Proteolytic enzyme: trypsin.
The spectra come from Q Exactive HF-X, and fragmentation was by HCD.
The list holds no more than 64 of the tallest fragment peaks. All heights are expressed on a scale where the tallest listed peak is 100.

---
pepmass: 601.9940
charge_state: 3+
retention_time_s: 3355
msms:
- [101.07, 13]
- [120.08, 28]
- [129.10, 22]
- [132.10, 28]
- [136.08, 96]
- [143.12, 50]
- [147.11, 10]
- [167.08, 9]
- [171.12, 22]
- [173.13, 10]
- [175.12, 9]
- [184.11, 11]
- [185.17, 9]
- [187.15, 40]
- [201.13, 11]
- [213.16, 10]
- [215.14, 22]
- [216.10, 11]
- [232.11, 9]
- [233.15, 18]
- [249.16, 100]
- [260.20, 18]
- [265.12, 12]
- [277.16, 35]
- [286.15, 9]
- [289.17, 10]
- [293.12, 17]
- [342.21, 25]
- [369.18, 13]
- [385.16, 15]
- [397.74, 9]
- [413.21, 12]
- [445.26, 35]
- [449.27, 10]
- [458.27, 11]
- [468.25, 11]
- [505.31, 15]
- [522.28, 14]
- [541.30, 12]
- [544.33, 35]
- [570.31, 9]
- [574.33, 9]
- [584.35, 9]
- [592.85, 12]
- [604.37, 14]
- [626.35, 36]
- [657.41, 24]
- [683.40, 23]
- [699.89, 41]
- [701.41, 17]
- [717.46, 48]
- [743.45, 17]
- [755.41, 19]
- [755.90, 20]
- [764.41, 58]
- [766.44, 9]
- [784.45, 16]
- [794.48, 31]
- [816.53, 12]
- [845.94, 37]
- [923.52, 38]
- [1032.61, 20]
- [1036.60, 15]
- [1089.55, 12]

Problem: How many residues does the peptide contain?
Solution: 15 amino acid residues.

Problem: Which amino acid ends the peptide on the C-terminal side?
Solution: Arginine, i.e. R.

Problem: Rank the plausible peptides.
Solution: IYEFSQIEHLVGVNR (0.99)

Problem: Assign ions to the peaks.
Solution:
immonium Q: 101.07
immonium F: 120.08
immonium Y: 136.08
y1: 175.12
internal LV-CO: 185.17
internal LV: 213.16
internal SQ: 216.10
a2: 249.16
internal YE-CO: 265.12
b2: 277.16
y2: 289.17
internal YE: 293.12
y7++: 397.74
y4: 445.26
y5: 544.33
y11++: 626.35
y6: 657.41
y12++: 699.89
y13-H2O++: 755.41
y13-NH3++: 755.90
y13++: 764.41
y7: 794.48
y14++: 845.94
y8: 923.52
y9: 1036.60

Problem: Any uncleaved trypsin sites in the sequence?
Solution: No missed sites.

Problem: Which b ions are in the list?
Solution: b2.

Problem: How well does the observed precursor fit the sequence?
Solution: The deviation from the calculated m/z of 601.9845 is +15.9 ppm.

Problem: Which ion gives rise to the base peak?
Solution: The identity of the m/z 249.16 peak is a2: the first 2 residues (IY), charge 1+, minus CO.